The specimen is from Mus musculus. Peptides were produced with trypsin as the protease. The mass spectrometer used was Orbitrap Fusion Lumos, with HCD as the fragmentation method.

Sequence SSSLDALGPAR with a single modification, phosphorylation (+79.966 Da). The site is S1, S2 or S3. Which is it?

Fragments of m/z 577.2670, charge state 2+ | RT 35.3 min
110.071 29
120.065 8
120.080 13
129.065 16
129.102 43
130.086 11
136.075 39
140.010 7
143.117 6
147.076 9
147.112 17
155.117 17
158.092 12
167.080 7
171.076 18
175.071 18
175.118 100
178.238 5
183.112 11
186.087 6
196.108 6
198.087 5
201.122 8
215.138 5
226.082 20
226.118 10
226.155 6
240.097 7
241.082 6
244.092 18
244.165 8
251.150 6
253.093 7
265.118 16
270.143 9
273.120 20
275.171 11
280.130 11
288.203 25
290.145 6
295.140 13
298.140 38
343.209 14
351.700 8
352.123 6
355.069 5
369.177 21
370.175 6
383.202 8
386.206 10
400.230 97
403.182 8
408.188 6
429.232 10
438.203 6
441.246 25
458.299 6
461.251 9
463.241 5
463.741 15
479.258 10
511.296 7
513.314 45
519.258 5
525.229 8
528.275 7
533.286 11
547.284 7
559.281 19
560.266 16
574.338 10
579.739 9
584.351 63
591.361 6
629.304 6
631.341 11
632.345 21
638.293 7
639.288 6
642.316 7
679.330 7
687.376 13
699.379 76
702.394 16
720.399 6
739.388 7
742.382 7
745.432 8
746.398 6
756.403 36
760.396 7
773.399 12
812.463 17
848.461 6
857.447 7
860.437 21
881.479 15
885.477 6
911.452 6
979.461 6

Agreement with b2 at 175.071 and y9 at 979.461 is found for S3 but not for S2. Agreement with b2 at 175.071 and y9 at 979.461 is found for S3 but not for S1. The site is S3, and the peptide is written SSS[+79.9663]LDALGPAR.

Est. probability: 99%
Fragment ions: a2 at 147.076 | y1-NH3 at 158.092 | b2 at 175.071 | y1 at 175.118 | int(GPA) at 226.118 | b3-H3PO4 at 244.092 | y3 at 343.209 | y4-NH3 at 383.202 | y4 at 400.230 | y9-H3PO4^2+ at 441.246 | y5 at 513.314 | p-H3PO4^2+ at 528.275 | y6 at 584.351 | y7 at 699.379 | y8 at 812.463 | y9-H3PO4 at 881.479 | y9 at 979.461